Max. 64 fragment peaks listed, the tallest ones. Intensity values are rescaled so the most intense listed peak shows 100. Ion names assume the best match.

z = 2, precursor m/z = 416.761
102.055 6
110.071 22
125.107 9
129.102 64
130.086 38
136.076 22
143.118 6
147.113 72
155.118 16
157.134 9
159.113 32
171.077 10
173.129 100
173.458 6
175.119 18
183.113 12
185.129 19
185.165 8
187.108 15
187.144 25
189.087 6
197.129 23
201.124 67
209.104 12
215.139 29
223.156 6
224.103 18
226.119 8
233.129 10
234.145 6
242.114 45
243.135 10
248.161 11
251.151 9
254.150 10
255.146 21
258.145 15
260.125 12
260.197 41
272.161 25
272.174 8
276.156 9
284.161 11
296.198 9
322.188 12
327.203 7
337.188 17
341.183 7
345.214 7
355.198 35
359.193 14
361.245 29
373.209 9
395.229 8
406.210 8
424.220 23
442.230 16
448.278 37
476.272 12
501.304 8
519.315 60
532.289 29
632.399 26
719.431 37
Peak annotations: y1 +K (147.11); y2 +I (260.20); y3 +T (361.25); y4 +S (448.28); y5 +A (519.32); y6 +I (632.40); y7 +S (719.43); b2 +LS (201.12); y1-H2O (129.10); y1-NH3 (130.09); y5-H2O (501.30); b2-H2O (183.11); b3-H2O (296.20); a2 (173.13); int. IA-CO (157.13); int. ST-H2O (171.08); int. IA (185.13); int. TI-CO (187.14); int. ST (189.09); int. TI-H2O (197.13); int. TI (215.14); int. AST-H2O (242.11); int. SIA-H2O (254.15); int. AST (260.13); int. SIA (272.16); int. SIAS (359.19); int. IAST (373.21)
First choice: LSIASTIK (99%)
Formula: C37H69N9O12
Source protein: Asparagine--tRNA ligase (asnS, Q8RH70)
Position in protein: 65-72
Taxon: Fusobacterium nucleatum
Measured neutral mass: 831.507 Da

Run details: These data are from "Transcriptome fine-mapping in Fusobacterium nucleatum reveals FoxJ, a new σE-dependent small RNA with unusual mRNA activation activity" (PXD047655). Sample origin: Fusobacterium nucleatum subsp. nucleatum ATCC 23726. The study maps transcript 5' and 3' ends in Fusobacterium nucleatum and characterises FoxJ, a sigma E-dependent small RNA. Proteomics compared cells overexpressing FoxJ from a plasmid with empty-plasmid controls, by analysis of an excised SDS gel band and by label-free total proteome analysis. The sample: strain: ATCC 23726; material: cells; genome: NZ_CP028109.1. The protease here was trypsin. The measurements used Orbitrap Fusion as the mass spectrometer and HCD for fragmentation.